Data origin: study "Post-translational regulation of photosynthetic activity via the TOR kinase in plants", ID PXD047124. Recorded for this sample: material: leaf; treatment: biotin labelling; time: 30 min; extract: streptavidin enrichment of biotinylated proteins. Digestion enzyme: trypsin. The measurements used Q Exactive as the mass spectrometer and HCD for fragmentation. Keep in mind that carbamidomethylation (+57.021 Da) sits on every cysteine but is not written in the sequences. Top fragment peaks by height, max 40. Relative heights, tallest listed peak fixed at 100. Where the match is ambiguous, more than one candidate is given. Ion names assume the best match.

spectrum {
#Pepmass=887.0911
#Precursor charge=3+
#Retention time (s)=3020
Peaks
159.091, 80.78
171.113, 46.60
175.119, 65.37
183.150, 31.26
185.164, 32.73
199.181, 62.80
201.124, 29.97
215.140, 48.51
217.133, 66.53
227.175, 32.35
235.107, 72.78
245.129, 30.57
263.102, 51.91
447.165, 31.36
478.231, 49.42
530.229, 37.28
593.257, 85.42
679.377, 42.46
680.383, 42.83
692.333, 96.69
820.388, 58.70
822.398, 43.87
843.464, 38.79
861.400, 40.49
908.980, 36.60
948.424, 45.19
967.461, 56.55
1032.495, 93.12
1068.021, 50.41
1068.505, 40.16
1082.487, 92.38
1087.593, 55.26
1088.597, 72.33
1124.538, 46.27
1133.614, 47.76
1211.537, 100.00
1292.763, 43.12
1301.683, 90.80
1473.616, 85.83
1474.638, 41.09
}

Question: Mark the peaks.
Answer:
| m/z | ion |
|---|---|
| 478.231 | y4 |
| 593.257 | y5 +D |
| 692.333 | y6 +V |
| 820.388 | y7 +Q |
| 967.461 | y8 +F |
| 1082.487 | y9 +D |
| 1211.537 | y10 +E |
| 1473.616 | y12 +DF |
| 227.175 | b2 +LL |
| 843.464 | b7 |
| 1087.593 | b9 +PF |
| 1301.683 | b11 +VD |
| 199.181 | a2 |
| 217.133 | internal PF-CO |
| 235.107 | internal FD-CO |
| 245.129 | internal PF |
| 263.102 | internal FD |
| 1088.597 | b9 isotope |

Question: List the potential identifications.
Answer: LLKPFDEPFVDFEDFQVDAMEK - confident, 99%

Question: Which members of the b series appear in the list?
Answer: b2, b7, b9 and b11.

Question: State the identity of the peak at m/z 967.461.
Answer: Assignment for m/z 967.461: y8, i.e. the last 8 residues (FQVDAMEK), charge 1+.